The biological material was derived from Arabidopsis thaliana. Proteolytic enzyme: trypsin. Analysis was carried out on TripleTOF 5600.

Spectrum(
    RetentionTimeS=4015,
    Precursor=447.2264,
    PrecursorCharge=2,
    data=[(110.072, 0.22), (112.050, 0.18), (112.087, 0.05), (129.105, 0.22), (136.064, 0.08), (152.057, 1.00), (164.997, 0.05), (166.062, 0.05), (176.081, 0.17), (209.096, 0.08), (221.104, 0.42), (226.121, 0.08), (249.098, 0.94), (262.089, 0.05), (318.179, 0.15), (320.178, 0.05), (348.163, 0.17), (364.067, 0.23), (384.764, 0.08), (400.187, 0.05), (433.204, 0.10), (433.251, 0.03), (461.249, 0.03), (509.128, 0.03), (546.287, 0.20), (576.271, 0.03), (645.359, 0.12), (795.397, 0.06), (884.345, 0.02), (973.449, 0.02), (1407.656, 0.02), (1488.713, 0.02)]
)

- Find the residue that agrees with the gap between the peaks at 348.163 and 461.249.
  The residue mass of leucine or isoleucine (L/I) is 113.084, which matches the gap of 113.086.

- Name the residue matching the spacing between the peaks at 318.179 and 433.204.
  Gap: 115.025 | Match: aspartate (D) | Residue mass: 115.027

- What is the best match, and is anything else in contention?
    (pyro)-QHVIDGNK (confidence 0.99)

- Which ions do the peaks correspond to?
  110.072 = Imm-H; 221.104 = a2; 249.098 = b2; 318.179 = y3; 348.163 = b3; 433.204 = y4; 461.249 = b4; 546.287 = y5; 576.271 = b5; 645.359 = y6

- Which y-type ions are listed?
  y3, y4, y5 and y6.

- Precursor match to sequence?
  A theoretical m/z of 447.2274 puts the error at -2.3 ppm.

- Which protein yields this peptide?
  ERBB-3 BINDING PROTEIN 1 (EBP1, Q96327), residues 191 to 198.

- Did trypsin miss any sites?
  No, none.